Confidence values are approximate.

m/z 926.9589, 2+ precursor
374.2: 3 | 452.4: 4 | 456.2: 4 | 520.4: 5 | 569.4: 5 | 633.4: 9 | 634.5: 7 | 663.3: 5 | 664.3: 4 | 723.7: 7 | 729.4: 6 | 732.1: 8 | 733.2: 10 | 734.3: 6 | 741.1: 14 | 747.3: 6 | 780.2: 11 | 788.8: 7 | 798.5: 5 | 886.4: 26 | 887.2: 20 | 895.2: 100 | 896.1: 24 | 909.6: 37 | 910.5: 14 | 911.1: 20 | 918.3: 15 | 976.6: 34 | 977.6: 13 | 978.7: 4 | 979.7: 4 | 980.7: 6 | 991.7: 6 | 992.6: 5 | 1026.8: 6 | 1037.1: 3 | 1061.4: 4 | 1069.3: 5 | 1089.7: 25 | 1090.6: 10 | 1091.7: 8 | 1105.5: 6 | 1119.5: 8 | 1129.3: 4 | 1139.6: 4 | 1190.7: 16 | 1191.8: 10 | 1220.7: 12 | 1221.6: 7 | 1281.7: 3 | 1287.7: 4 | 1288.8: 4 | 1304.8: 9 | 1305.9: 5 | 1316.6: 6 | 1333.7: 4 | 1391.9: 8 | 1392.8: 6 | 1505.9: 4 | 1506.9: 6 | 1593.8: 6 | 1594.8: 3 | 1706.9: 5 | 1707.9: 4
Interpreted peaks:
- y4, 520.4
- y5 +I, 633.4
- y8 +NND, 976.6
- y9 +L, 1089.7
- y10 +T, 1190.7
- y11 +N, 1304.8
- y12 +S, 1391.9
- y13 +N, 1505.9
- b6, 663.3
- b10, 1105.5
- b11 +D, 1220.7
- b12 +I, 1333.7
- b14 +M[Oxidation]L, 1593.8
- b15 +I, 1706.9
- y11-NH3, 1287.7
- b7-NH3, 747.3
- b12-NH3, 1316.6
- parent-H2O 2+, 918.3
- y8 isotope, 977.6
- y9 isotope, 1090.6
- y10 isotope, 1191.8
- b11 isotope, 1221.6
- y11-NH3 isotope, 1288.8
- y11 isotope, 1305.9
- y12 isotope, 1392.8
- b14 isotope, 1594.8
- b15 isotope, 1707.9
Possible identities:
* PSYNSNTLNNDIM[Oxidation]LIK: firm
Elemental formula: C79H129N21O28S
Mass error: -0.2 ppm
Cleavages seen: 11 of 15
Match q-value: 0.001
Observed mass: 1851.903 Da
Termini: one end was not made by the enzyme
Residues whose order the peaks leave open: P1-Y3, M13-L14

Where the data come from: The sample under study is from Arabidopsis thaliana. Protease used: trypsin. Acquired on LTQ Orbitrap Velos. Expect fragment mass errors of up to 0.5 m/z.